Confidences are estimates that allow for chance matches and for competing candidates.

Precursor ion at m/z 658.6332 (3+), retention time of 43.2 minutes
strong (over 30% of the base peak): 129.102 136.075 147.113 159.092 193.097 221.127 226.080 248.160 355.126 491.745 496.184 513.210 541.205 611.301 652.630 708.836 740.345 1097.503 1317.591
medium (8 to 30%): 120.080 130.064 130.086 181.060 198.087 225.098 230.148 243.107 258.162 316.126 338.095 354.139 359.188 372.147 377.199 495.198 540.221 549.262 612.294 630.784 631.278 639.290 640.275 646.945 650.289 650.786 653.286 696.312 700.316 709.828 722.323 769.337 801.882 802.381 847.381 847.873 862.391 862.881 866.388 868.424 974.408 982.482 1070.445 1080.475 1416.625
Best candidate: QNEWVGYDNKESFETK, 99%
Modifications: none | Molecular formula: C87H124N22O31 | Cleavages seen: 13 of 15 | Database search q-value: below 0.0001 | Precursor neutral mass: 1972.878 Da | Stretches of unproven order: Q1-N2, S12-F13
Identified fragments:
* 159.09 = Imm-W
* 708.84 = y12^2
* 248.16 = y2
* 129.10 = y1-H2O
* 136.08 = Imm-Y
* 740.35 = y6
* 611.30 = y5
* 147.11 = y1
* 652.63 = precursor-H2O^3
* 541.21 = b4-NH3
* 491.75 = y8^2
* 226.08 = b2-NH3
* 1317.59 = y11
* 1097.50 = y9
* 355.13 = b3-NH3
* 130.09 = y1-NH3
* 120.08 = Imm-F
* 549.26 = y9^2
* 639.29 = b5-H2O
* 650.79 = y11-NH3^2
* 225.10 = b2-H2O
* 802.38 = y13^2 isotope
* 540.22 = b4-H2O
* 243.11 = b2
* 982.48 = y8
* 630.78 = y10^2
* 974.41 = b8-H2O
* 801.88 = y13^2
* 372.15 = b3
* 696.31 = b6-H2O
* 354.14 = b3-H2O
* 868.42 = y7
* 1080.48 = y9-NH3
* 230.15 = y2-H2O
* 377.20 = y3
* 316.13 = EW internal
* 700.32 = y12-NH3^2
* 640.28 = b5-NH3
* 650.29 = y11-H2O^2
* 866.39 = y14^2
* 722.32 = y6-H2O
* 359.19 = y3-H2O

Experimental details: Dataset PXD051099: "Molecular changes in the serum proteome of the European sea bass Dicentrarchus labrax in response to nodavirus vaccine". This one is from Dicentrarchus labrax. Experimental condition: material: blood serum. Digestion protease: trypsin. Measurements were performed with Orbitrap Exploris 480 as the instrument.